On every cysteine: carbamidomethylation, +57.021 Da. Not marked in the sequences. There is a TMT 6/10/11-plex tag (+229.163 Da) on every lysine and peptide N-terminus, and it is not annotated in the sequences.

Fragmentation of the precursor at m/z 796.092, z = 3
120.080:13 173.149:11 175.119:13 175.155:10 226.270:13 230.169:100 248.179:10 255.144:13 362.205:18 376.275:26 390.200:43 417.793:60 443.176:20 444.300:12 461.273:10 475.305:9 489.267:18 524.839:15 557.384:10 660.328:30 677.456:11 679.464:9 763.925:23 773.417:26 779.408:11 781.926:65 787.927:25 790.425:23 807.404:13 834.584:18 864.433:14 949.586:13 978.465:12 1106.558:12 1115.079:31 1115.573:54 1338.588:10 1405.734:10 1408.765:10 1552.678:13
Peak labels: {"y1": 376.275, "y3": 834.584, "y3++": 417.793, "y4++": 475.305, "y5++": 524.839, "y11++": 790.425, "b1": 390.200, "b2": 489.267, "b4": 660.328, "b5": 807.404, "b6": 864.433, "b7": 978.465, "b11": 1338.588, "b13": 1552.678, "y11-NH3++": 781.926, "a1": 362.205, "a2": 461.273, "a5": 779.408, "imm(F)": 120.080, "tag ion": 230.169}
Peptide call: CVGNFGNSSGEVDTKK [99%]
Modified residues: only the fixed ones
Calculated mass: 2385.2567 Da
Cleavages seen: 10 of 15
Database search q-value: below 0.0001
Protein: CWF19-like protein 1 (CWF19L1, Q69YN2)
Location: 160-175
Taxon: Homo sapiens
Precursor neutral mass: 2385.254 Da
Residues whose order the peaks leave open: G3-N4, S8-E11, T14-K15

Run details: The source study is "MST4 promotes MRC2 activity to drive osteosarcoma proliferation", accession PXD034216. Sample organism: Homo sapiens. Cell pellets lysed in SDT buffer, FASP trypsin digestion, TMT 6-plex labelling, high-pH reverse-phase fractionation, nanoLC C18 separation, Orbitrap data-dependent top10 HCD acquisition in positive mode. Recorded for this sample: strain: SaOS-2; material: osteosarcoma cells; tmt mix: MST4 overexpression and empty vector control, three replicates each. The peptides result from digestion with trypsin. Fragment spectra were generated by HCD and measured on Orbitrap Fusion.